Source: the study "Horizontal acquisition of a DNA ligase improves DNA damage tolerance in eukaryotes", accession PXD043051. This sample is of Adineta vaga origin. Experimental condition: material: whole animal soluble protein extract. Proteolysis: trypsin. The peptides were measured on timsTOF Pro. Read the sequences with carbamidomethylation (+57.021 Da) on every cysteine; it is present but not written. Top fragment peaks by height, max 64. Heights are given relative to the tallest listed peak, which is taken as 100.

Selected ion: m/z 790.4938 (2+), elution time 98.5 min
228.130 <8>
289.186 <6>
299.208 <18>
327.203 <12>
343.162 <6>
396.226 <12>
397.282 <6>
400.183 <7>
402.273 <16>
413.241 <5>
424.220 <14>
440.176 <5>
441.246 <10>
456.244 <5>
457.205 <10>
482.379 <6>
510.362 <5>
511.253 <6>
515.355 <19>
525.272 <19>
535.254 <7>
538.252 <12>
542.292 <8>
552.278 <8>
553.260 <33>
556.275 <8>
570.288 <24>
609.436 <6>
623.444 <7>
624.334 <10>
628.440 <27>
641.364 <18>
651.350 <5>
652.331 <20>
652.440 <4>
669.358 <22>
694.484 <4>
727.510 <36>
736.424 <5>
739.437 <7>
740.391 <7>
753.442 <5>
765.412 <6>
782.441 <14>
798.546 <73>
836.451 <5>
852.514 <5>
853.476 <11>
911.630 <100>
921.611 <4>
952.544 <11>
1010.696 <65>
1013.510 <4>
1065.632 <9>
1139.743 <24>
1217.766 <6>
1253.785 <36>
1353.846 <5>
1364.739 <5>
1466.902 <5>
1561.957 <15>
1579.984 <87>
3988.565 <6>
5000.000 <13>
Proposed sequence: LGGVNEVLAVLLLAAK - 0.99
Modified residues: none | Molecular formula: C73H130N18O20 | Precursor error: +1.4 ppm | Backbone bonds with an ion: 11 of 15 | Stretches of unproven order: G2-V4, A14-K16
Peak assignments: y3 (289.186) | y4 (402.273) | y5 (515.355) | y6 (628.440) | y7 (727.510) | y8 (798.546) | y9 (911.630) | y10 (1010.696) | y11 (1139.743) | y12 (1253.785) | y15 (1466.902) | b4 (327.203) | b5 (441.246) | b6 (570.288) | b7 (669.358) | b8 (782.441) | b9 (853.476) | b10 (952.544) | b11 (1065.632) | b5-NH3 (424.220) | b6-H2O (552.278) | b6-NH3 (553.260) | b7-H2O (651.350) | b7-NH3 (652.331) | b8-NH3 (765.412) | b9-NH3 (836.451) | a4 (299.208) | a6 (542.292) | a7 (641.364) | precursor (1579.984) | int. VNE (343.162) | int. LAVL (397.282) | int. GVNE (400.183) | int. EVLA (413.241) | int. NEVL (456.244)